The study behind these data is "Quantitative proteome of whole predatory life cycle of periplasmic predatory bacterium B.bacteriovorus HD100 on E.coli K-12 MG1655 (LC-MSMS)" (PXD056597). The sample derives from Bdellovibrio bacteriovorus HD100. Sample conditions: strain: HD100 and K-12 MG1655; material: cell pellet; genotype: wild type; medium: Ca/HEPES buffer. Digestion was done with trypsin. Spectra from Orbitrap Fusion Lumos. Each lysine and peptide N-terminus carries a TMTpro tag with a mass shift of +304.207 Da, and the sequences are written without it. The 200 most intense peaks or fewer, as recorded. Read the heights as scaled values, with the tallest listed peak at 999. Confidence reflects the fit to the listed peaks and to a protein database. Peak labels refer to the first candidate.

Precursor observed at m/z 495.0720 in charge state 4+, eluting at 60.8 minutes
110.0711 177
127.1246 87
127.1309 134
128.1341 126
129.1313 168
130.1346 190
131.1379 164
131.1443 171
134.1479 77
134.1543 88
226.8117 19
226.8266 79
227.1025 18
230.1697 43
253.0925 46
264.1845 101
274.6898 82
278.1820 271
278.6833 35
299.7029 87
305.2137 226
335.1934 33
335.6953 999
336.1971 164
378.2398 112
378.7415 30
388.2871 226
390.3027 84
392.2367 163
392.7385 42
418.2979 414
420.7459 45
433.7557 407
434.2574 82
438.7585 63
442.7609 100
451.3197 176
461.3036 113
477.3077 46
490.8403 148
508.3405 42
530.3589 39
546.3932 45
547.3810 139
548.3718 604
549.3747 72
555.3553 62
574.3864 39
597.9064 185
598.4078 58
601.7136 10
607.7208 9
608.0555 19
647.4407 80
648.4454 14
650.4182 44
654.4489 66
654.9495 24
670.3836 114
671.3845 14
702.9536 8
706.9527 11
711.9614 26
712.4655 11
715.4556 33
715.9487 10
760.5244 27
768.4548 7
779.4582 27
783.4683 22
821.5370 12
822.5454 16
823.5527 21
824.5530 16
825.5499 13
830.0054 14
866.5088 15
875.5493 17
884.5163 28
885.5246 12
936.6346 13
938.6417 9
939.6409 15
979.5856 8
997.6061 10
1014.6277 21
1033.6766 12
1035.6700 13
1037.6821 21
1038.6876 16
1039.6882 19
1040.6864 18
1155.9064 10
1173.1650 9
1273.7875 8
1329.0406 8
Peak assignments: y1 +K 451.3197, y2 +P 548.3718, y2²⁺ 274.6898, y3²⁺ +K 490.8403, y4²⁺ +L 547.3810, y5²⁺ +T 597.9064, y6²⁺ +L 654.4489, y7²⁺ +D 711.9614, b1 +L 418.2979, b2 +H 555.3553, b2²⁺ 278.1820, b3 +D 670.3836, b3²⁺ 335.6953, b4 +L 783.4683, b4²⁺ 392.2367, b5 +T 884.5163, b5²⁺ 442.7609, b6 +L 997.6061, b7²⁺ +K 715.4556, b7³⁺ 477.3077, y2-H2O 530.3589, y7-H2O²⁺ 702.9536, b5-H2O 866.5088, b5-H2O²⁺ 433.7557, b6-H2O 979.5856, a1 390.3027, int(HD) 253.0925, int(LK) 546.3932, int(TLK) 647.4407, int(LTLK) 760.5244, imm H 110.0711, intact tag 305.2137, tag reporter 127.1246, tag reporter 127.1309, tag reporter 128.1341, tag reporter 129.1313, tag reporter 130.1346, tag reporter 131.1379, tag reporter 131.1443, tag reporter 134.1479, tag reporter 134.1543, b2²⁺ M+1 278.6833, b3²⁺ M+1 336.1971, b4²⁺ M+1 392.7385, b5-H2O²⁺ M+1 434.2574, y2 M+1 549.3747, y5²⁺ M+1 598.4078, int(TLK) M+1 648.4454, y6²⁺ M+1 654.9495, b3 M+1 671.3845, y7²⁺ M+1 712.4655, b5 M+1 885.5246
Rank 1: LHDLTLKPK (very strong, 99%)
Molecular formula: C73[13C]21H160N16[15N]6O22
Calculated mass: 1976.2604 Da
Precursor error: -0.8 ppm
Matched intensity: 82%
Source protein: Putative DNA alkylation repair enzyme (Bd1342, Q6MNB7)
Location: 273-281